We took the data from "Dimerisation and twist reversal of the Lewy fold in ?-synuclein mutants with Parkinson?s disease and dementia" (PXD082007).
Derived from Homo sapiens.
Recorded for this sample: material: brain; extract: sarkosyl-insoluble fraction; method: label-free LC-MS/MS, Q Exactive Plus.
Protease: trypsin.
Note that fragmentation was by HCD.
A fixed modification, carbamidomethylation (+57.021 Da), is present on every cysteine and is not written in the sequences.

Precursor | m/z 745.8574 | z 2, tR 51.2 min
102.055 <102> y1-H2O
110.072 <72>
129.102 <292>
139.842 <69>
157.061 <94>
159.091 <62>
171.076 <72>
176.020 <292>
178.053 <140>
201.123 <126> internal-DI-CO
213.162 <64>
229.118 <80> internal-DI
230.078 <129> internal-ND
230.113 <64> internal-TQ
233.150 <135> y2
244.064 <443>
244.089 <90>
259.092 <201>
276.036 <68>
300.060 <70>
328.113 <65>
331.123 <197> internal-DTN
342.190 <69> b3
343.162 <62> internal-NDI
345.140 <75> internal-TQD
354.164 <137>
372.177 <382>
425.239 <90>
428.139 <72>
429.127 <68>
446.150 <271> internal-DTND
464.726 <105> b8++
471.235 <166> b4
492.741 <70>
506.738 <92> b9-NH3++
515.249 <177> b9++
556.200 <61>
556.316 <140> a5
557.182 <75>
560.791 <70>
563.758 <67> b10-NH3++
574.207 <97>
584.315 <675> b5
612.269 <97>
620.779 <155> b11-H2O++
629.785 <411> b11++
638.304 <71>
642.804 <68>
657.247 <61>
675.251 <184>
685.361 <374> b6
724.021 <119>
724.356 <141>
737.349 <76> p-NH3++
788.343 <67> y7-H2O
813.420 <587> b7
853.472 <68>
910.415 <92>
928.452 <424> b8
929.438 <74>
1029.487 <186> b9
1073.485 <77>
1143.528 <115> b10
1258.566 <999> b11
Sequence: NAREITQDTNDIT (99%)
PTMs: none | Theoretical neutral mass: 1489.7009 Da | Bonds covered: 9 of 12 | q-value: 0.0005 | Organism: Homo sapiens | Measured neutral mass: 1489.700 Da | Specificity: one end was not made by the enzyme